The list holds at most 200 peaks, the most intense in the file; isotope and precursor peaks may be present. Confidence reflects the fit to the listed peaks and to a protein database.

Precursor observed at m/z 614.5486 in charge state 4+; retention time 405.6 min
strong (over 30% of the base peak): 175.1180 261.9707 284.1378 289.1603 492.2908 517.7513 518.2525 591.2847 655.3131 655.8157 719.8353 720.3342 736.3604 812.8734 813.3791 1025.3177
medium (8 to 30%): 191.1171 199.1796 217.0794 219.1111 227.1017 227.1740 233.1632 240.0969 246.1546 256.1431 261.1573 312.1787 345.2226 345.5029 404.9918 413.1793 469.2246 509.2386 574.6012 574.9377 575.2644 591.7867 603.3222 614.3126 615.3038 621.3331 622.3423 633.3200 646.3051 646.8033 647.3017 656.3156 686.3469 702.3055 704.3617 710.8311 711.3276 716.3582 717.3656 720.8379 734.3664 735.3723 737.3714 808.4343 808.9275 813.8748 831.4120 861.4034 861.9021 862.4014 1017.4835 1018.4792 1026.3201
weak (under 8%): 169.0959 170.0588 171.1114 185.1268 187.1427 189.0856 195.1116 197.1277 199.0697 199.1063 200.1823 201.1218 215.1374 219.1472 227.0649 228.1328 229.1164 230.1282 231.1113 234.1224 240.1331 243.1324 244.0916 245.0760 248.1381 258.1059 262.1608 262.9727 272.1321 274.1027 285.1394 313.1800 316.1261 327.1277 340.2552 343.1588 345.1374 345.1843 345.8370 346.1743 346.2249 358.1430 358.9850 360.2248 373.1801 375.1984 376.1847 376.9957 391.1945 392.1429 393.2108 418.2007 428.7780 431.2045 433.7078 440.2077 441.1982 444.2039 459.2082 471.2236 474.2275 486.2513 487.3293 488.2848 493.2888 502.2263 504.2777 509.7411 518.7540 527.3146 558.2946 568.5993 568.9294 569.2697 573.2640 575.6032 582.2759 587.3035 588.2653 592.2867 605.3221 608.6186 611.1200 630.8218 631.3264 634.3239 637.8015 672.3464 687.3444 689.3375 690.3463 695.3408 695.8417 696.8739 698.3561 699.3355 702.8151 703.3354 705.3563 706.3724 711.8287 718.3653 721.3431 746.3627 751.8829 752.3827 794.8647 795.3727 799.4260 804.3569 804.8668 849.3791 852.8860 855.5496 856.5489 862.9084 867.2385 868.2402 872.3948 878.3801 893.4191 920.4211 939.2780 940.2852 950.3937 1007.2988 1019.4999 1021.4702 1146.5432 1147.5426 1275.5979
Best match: KFDLETPWEQFPAYREENR
Confidence: 99%
Not ruled out: -
Chemical formula: C112H159N29O34; Precursor error: +2.0 ppm; Source protein: NADH dehydrogenase [ubiquinone] iron-sulfur protein 3, mitochondrial (TRIADDRAFT_52564, B3RJ43); Location: 235-253; Neutral mass: 2454.165 Da; Order not shown by the fragments: K1-D3, Y14-E16
Peaks accounted for: 719.8353: y11^2+; 517.7513: y8^2+; 655.3131: y10^2+; 720.3342: y11^2+ 13C; 655.8157: y10^2+ 13C; 591.2847: y9^2+; 813.3791: y12^2+ 13C; 812.8734: y12^2+; 518.2525: y8^2+ 13C; 175.1180: y1; 289.1603: y2; 284.1378: internal-PW; 734.3664: b6; 574.9377: y13^3+ 13C; 720.8379: y11^2+ 13C2; 591.7867: y9^2+ 13C; 716.3582: b6-H2O; 861.4034: y13^2+; 646.8033: y10-NH3^2+; 574.6012: y13^3+; 256.1431: internal-PW-CO; 633.3200: b5; 710.8311: y11-H2O^2+; 861.9021: y13^2+ 13C; 647.3017: y10-NH3^2+ 13C; 711.3276: y11-H2O^2+ 13C; 813.8748: y12^2+ 13C2; 656.3156: y10^2+ 13C2; 345.5029: y8^3+; 735.3723: b6 13C; 413.1793: internal-PWE; 509.2386: y8-NH3^2+; 240.0969: internal-EQ-H2O; 717.3656: b6-H2O 13C; 469.2246: y7^2+; 831.4120: b7; 646.3051: y10-H2O^2+; 862.4014: y13^2+ 13C2; 711.8287: y11-H2O^2+ 13C2; 201.1218: internal-DL-CO; 459.2082: internal-DLET; 504.2777: b4; 592.2867: y9^2+ 13C2; 518.7540: y8^2+ 13C2; 244.0916: internal-EN; 795.3727: b13^2+; 215.1374: internal-LE-CO; 391.1945: b3; 345.8370: y8^3+ 13C; 373.1801: b3-H2O; 706.3724: a6; 285.1394: internal-PW 13C; 718.3653: b6-H2O 13C2; 418.2007: y3; 509.7411: y8-NH3^2+ 13C; 316.1261: internal-WE; 852.8860: y13-NH3^2+; 272.1321: y2-NH3; 199.1063: internal-TP; 1146.5432: b9; 634.3239: b5 13C; 920.4211: y7-NH3; 258.1059: internal-EQ; 804.3569: y12-NH3^2+; 605.3221: a5; 229.1164: internal-DL; 376.1847: internal-FDL; 862.9084: y13^2+ 13C3; 721.3431: y11^2+ 13C3; 169.0959: internal-PA; 637.8015: b10^2+; 1147.5426: b9 13C; 243.1324: internal-LE; 582.2759: y9-H2O^2+; 346.1743: y8^3+ 13C2; 433.7078: y6^2+; 502.2263: internal-EQFP; 171.1114: internal-TP-CO; 849.3791: y6-NH3

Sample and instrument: This one is from Trichoplax sp. H2. Digestion was done with trypsin. Instrument: Q Exactive (fragmentation by HCD).